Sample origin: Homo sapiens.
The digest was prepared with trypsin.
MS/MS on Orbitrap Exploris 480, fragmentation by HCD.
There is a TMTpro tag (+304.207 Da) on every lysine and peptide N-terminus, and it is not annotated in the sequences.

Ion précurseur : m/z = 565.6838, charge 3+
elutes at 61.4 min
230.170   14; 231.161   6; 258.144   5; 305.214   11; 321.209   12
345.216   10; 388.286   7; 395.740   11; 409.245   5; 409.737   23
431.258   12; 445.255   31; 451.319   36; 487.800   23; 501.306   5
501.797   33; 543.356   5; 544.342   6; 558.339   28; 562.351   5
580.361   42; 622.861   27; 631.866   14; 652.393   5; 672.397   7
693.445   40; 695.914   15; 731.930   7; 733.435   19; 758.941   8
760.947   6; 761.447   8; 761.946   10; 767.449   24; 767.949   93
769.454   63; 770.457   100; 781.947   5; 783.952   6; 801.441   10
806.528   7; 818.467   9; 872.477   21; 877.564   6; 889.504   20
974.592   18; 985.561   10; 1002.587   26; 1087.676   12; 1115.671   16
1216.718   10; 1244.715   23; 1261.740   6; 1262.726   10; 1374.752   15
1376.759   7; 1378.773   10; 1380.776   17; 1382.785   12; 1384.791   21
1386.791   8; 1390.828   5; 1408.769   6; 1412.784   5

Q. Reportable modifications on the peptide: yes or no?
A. No modifications to list.

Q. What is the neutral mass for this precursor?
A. 1694.030 Da, from (m/z − 1.00728) × 3.

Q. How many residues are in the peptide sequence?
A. It contains 9 residues.

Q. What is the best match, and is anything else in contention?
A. RVEEAILEK (0.99)

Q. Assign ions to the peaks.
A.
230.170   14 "?"; 231.161   6 "b1(2+)"; 258.144   5 "?"; 305.214   11 "tag ion"; 321.209   12 "?"
345.216   10 "b3(2+)"; 388.286   7 "?"; 395.740   11 "?"; 409.245   5 "?"; 409.737   23 "b4(2+)"
431.258   12 "?"; 445.255   31 "b5(2+)"; 451.319   36 "y1"; 487.800   23 "?"; 501.306   5 "?"
501.797   33 "b6(2+)"; 543.356   5 "b2-NH3"; 544.342   6 "?"; 558.339   28 "b7(2+)"; 562.351   5 "y2-H2O"
580.361   42 "y2"; 622.861   27 "b8(2+)"; 631.866   14 "?"; 652.393   5 "?"; 672.397   7 "b3-NH3"
693.445   40 "y3"; 695.914   15 "?"; 731.930   7 "?"; 733.435   19 "?"; 758.941   8 "?"
760.947   6 "?"; 761.447   8 "?"; 761.946   10 "?"; 767.449   24 "?"; 767.949   93 "?"
769.454   63 "?"; 770.457   100 "?"; 781.947   5 "?"; 783.952   6 "?"; 801.441   10 "b4-NH3"
806.528   7 "y4"; 818.467   9 "b4"; 872.477   21 "b5-NH3"; 877.564   6 "y5"; 889.504   20 "b5"
974.592   18 "a6"; 985.561   10 "b6-NH3"; 1002.587   26 "b6"; 1087.676   12 "a7"; 1115.671   16 "b7"
1216.718   10 "y8-H2O"; 1244.715   23 "b8"; 1261.740   6 "?"; 1262.726   10 "?"; 1374.752   15 "?"
1376.759   7 "?"; 1378.773   10 "?"; 1380.776   17 "?"; 1382.785   12 "?"; 1384.791   21 "?"
1386.791   8 "?"; 1390.828   5 "?"; 1408.769   6 "?"; 1412.784   5 "?"

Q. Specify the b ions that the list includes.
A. b1, b3, b4, b5, b6, b7 and b8.

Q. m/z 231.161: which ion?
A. The signal at m/z 231.161 corresponds to b1(2+), namely the first residue (R), charge 2+.

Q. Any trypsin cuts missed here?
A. Cleavage was missed after R1, for a total of 1.